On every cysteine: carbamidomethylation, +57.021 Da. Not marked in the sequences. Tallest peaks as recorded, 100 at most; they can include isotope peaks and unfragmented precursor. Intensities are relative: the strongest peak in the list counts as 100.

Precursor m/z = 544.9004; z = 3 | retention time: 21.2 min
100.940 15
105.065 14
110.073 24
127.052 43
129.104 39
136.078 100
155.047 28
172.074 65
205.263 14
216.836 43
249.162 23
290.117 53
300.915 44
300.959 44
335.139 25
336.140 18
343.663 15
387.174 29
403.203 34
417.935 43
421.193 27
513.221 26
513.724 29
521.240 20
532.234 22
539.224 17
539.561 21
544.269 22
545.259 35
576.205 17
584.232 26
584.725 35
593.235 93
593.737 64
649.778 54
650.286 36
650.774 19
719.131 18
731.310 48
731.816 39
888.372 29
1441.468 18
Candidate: GNYICHDSHQCNK
Confidence: 99%
Close rivals: nothing close
Elemental formula: C65H97N23O23S2; Calculated monoisotopic mass: 1631.6569 Da; Protein: Elongation factor G-binding protein (RAK27_00475, A0AAW9JWP8); Order taken from the database: G1-N2, H9-Q10, C11-K13
Fragment assignments: 110.073 [imm H] | 129.104 [y1-H2O] | 136.078 [imm Y] | 155.047 [b2-NH3] | 172.074 [b2] | 335.139 [b3] | 343.663 [y5²⁺] | 387.174 [y6²⁺] | 421.193 [y3] | 513.221 [y8²⁺] | 513.724 [y8²⁺ isotope] | 539.224 [p-NH3³⁺] | 539.561 [p-NH3³⁺ isotope] | 584.232 [y9-H2O²⁺] | 584.725 [y9-NH3²⁺] | 593.235 [y9²⁺] | 593.737 [y9²⁺ isotope] | 649.778 [y10²⁺] | 731.310 [y11²⁺] | 731.816 [y11²⁺ isotope] | 888.372 [y7]

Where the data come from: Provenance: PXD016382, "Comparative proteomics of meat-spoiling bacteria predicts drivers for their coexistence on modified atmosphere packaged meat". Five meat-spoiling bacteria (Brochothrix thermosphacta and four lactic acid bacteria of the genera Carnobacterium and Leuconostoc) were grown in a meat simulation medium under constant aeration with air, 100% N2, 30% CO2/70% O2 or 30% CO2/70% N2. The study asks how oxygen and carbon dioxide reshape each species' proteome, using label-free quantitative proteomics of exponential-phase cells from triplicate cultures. Sample details: material: bacterial cells; medium: meat simulation medium; time: exponential growth phase. Enzymatic digestion was performed using trypsin. The instrument was Q Exactive HF-X, and the fragmentation method was HCD.